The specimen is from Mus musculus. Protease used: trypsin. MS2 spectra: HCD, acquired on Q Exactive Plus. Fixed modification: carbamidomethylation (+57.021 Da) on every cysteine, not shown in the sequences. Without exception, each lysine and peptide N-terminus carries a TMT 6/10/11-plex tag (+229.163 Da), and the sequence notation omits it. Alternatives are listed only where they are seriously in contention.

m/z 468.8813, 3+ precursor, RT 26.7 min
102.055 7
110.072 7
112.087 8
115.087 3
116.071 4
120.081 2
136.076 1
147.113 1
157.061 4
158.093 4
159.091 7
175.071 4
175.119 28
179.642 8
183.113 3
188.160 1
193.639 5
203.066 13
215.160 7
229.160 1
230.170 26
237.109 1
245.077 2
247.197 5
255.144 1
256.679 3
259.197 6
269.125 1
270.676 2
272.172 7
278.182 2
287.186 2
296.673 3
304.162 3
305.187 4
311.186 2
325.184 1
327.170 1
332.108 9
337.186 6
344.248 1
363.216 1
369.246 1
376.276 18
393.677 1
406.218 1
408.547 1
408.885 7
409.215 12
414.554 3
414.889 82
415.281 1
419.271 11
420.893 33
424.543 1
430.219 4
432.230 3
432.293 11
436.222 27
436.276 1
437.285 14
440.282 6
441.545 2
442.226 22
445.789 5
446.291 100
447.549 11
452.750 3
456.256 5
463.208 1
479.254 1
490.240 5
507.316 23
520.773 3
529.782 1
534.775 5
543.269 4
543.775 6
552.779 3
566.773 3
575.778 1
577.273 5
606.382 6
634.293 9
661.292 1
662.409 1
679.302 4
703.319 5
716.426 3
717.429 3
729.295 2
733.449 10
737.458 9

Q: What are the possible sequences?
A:
1. RAM[+15.9949]S[+79.9663]GSWER 99%

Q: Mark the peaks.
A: 102.055 [imm. E] | 112.087 [imm. R-NH3] | 158.093 [y1-NH3] | 159.091 [imm. W] | 175.119 [y1] | 193.639 [b1++] | 229.160 [b2++] | 230.170 [tag ion] | 237.109 [y3-NH3++] | 304.162 [y2] | 337.186 [b4-H3PO4++] | 409.215 [b6-H3PO4++] | 436.222 [precursor-H3PO4+++] | 440.282 [b2-NH3] | 447.549 [precursor-CH4SO+++] | 463.208 [precursor-NH3+++] | 490.240 [y3] | 566.773 [b8-H3PO4++] | 577.273 [y4] | 634.293 [y5] | 703.319 [y6-H3PO4]

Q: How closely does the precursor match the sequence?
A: That is an error of +0.1 ppm, since the calculated m/z is 468.8813.